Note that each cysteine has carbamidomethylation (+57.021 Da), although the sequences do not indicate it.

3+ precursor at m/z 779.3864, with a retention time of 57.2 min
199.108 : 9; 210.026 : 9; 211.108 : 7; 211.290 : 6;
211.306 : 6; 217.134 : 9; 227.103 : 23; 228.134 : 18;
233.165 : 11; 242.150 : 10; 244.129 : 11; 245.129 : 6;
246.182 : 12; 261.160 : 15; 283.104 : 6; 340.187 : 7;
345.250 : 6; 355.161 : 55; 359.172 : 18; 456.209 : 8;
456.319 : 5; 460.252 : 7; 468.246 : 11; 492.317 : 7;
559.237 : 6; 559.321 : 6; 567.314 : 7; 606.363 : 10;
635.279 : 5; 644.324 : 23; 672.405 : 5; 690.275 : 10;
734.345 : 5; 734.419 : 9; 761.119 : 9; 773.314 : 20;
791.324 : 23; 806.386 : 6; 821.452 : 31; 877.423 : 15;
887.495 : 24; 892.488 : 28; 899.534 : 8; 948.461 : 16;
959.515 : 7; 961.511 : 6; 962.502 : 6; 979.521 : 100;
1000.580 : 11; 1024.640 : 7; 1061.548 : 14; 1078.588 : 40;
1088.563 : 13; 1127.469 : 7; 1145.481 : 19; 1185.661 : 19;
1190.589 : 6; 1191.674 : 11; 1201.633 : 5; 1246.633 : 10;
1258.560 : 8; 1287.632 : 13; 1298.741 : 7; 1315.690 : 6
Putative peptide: VQDDTMTPEQLVSASQNFVVK
Assignment confidence: 99%
PTMs: none
Molecular formula: C100H162N26O36S
Matched intensity: 60%
From protein: Exopolysaccharide export protein (epsB, P72877)
Protein positions: 636-656
Annotated peaks: 199.11 TP internal, 211.11 b2-NH3, 227.10 PE internal, 228.13 b2, 242.15 QL internal, 246.18 y2, 345.25 y3, 355.16 PEQ internal, 456.21 TPEQ internal, 460.25 NFVV internal, 468.25 PEQL internal, 492.32 y4, 559.24 b5, 567.31 PEQLV internal, 606.36 y5, 690.28 b6, 734.42 y6, 773.31 b7-H2O, 791.32 b7, 821.45 y7, 892.49 y8, 961.51 y9-H2O, 962.50 y9-NH3, 979.52 y9, 1078.59 y10, 1127.47 b10-H2O, 1145.48 b10, 1191.67 y11, 1258.56 b11

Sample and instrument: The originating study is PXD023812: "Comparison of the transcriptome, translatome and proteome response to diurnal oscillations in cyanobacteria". The origin of the sample is Synechocystis sp. PCC 6803 substr. GT-I. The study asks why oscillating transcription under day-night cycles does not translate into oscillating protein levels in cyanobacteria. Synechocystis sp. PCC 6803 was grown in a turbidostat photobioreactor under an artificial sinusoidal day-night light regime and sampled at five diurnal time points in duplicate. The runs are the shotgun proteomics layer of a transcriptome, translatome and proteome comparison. Recorded for this sample: strain: PCC 6803 substrain GT-I; material: cells; medium: BG-11; setting: turbidostat photobioreactor, artificial day-night light regime, 7% CO2. Enzyme used for proteolysis: trypsin. For these measurements the instrument was Q Exactive HF and fragmentation was done by HCD.